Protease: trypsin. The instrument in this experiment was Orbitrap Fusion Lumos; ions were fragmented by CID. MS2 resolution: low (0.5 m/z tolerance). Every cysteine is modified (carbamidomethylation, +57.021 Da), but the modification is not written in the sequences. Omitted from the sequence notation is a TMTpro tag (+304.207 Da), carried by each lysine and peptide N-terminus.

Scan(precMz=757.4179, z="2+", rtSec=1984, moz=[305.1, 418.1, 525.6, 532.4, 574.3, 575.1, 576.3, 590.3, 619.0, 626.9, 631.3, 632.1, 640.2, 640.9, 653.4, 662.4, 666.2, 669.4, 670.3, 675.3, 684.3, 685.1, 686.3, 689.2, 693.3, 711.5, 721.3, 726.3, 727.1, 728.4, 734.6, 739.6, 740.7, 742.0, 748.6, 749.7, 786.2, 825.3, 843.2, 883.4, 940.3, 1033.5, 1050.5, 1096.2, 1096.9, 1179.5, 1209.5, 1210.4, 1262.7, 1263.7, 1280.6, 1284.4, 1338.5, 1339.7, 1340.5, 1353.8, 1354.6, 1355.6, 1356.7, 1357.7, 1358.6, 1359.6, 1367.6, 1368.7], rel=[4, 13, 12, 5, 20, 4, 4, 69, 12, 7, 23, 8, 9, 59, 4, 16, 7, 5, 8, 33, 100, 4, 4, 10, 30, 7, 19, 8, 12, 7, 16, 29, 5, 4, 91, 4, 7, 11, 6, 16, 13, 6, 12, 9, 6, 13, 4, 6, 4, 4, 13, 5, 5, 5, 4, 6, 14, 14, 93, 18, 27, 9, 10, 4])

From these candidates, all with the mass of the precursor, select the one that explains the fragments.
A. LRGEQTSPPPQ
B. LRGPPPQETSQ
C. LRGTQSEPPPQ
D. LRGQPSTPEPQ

(B)

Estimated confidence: confident, 99%
Identified fragments: 418.1 b1, 574.3 b2, 590.3 b8++, 631.3 b3, 640.9 b9++, 675.3 b10-H2O++, 684.3 b10++, 689.2 y6, 711.5 b4-NH3, 728.4 b4, 748.6 precursor-H2O++, 786.2 y7, 825.3 b5, 883.4 y8, 940.3 y9, 1033.5 b7-NH3, 1050.5 b7, 1179.5 b8, 1262.7 b9-H2O, 1263.7 b9-NH3, 1280.6 b9, 1339.7 a10, 1367.6 b10, 1368.7 b10 M+1